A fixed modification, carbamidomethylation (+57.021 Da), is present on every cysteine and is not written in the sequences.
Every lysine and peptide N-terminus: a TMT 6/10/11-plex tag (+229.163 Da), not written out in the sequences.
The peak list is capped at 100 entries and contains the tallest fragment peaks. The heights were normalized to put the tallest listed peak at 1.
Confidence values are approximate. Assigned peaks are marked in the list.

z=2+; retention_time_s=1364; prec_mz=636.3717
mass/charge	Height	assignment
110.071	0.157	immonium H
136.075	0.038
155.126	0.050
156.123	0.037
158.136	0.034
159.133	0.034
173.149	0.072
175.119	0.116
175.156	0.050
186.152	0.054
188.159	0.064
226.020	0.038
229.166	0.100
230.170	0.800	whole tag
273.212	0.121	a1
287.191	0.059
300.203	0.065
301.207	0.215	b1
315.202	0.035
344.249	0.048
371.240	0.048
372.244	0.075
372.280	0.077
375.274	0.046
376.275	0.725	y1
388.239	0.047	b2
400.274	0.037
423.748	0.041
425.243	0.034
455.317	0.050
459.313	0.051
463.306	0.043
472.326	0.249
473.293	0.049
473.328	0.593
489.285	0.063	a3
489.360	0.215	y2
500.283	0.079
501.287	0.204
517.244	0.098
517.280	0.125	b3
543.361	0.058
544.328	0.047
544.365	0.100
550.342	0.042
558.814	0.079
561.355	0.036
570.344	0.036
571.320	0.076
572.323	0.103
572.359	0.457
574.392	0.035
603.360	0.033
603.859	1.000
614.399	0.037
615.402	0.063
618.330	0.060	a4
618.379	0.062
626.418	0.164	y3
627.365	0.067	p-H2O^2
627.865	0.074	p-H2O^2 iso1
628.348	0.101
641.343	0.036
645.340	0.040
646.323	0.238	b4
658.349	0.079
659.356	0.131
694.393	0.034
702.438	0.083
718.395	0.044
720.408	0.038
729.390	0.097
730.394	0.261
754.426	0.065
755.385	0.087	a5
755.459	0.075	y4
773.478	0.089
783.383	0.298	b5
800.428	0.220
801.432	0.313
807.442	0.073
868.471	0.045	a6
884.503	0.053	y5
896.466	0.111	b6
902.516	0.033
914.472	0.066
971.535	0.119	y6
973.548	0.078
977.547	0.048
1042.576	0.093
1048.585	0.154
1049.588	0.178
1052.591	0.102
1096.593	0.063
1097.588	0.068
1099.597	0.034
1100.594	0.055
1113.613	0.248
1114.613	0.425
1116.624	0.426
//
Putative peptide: ASEEHLK
Confidence in the match: 99%
Molecular formula: C50[13C]8H96N12[15N]2O17
Monoisotopic mass: 1270.7287 Da
Matched intensity: 31%
Observed mass: 1270.729 Da
Order not fixed by the main ion series: none

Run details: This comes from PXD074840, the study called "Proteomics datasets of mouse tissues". The origin of the sample is Mus musculus. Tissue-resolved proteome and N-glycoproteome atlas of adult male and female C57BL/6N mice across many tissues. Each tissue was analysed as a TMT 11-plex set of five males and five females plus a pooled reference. Sample details: strain: C57BL/6N; sex: male and female mixed in TMT set. The proteins were cleaved with trypsin. The measurements used Orbitrap Exploris 240 as the mass spectrometer and HCD for fragmentation.